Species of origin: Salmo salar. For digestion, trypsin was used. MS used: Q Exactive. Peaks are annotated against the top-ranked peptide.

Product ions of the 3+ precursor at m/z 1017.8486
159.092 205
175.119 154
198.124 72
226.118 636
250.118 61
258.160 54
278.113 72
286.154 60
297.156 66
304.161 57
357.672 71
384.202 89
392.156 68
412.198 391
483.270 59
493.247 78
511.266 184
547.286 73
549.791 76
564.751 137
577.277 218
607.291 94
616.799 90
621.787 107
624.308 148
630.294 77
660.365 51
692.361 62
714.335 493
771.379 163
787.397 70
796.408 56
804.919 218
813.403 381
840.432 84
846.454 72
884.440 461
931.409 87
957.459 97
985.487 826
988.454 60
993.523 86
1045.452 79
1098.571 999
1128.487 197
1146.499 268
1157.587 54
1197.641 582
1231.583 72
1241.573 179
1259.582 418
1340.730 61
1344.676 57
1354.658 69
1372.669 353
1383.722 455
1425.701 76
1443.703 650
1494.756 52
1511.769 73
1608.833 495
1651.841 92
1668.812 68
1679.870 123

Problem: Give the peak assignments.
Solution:
y1: 175.119
y2: 304.161
y4: 577.277
y5: 714.335
y5^2: 357.672
y6: 813.403
y7: 884.440
y8: 985.487
y8^2: 493.247
y9: 1098.571
y9^2: 549.791
y10: 1197.641
y11: 1383.722
y11^2: 692.361
y12: 1511.769
y13: 1608.833
y13^2: 804.919
y14: 1679.870
y14^2: 840.432
b6: 624.308
b7: 771.379
b8: 931.409
b10: 1045.452
b11: 1146.499
b12: 1259.582
b12^2: 630.294
b13: 1372.669
b14: 1443.703
b16: 1668.812
y2-18: 286.154
y12-17: 1494.756
y13-17^2: 796.408
b11-18: 1128.487
b11-18^2: 564.751
b12-18: 1241.573
b12-17^2: 621.787
b13-18: 1354.658
b14-18: 1425.701
a12: 1231.583
a13: 1344.676
internal PQ-28: 198.124
internal PQ: 226.118
internal APQ: 297.156
internal PQW: 412.198
internal PQWV: 511.266
Imm-W: 159.092

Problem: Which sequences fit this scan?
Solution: TNTGIHFC[+57.0215]GGTLIAPQWVLTAVHC[+57.0215]LER
Estimated probability: 99%

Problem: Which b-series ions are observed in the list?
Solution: b6, b7, b8, b10, b11, b12, b13, b14 and b16.

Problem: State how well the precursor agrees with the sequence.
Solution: Using the theoretical m/z of 1017.8479, one obtains an error of +0.7 ppm.